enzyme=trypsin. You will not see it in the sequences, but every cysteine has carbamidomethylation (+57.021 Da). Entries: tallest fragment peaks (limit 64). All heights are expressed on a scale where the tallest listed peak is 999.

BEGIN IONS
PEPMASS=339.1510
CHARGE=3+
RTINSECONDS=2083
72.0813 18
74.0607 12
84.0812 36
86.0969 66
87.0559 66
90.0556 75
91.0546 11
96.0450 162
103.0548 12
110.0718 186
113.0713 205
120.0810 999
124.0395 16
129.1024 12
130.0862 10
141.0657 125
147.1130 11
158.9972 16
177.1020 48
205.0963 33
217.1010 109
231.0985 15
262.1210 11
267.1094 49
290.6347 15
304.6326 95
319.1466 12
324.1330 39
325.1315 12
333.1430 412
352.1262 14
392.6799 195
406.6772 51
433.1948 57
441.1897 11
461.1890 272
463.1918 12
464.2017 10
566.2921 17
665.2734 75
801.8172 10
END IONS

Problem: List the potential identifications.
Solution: HEGHFGFNA, probability 0.99

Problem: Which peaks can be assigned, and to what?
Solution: 87.0559 (immonium N), 90.0556 (y1), 110.0718 (immonium H), 120.0810 (immonium F), 177.1020 (int(FG-CO)), 205.0963 (int(FG)), 231.0985 (b4²⁺), 262.1210 (int(FN)), 267.1094 (b2), 304.6326 (b5²⁺), 324.1330 (b3), 333.1430 (b6²⁺), 406.6772 (b7²⁺), 433.1948 (a4), 461.1890 (b4), 665.2734 (b6)

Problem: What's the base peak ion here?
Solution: Identity of m/z 120.0810: immonium F - the immonium ion of phenylalanine.

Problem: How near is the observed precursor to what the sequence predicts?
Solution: Expected m/z 339.1509; deviation +0.4 ppm.

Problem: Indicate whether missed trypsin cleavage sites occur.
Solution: No, none.

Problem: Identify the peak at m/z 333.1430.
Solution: Assignment for m/z 333.1430: b6²⁺, i.e. the first 6 residues (HEGHFG), charge 2+.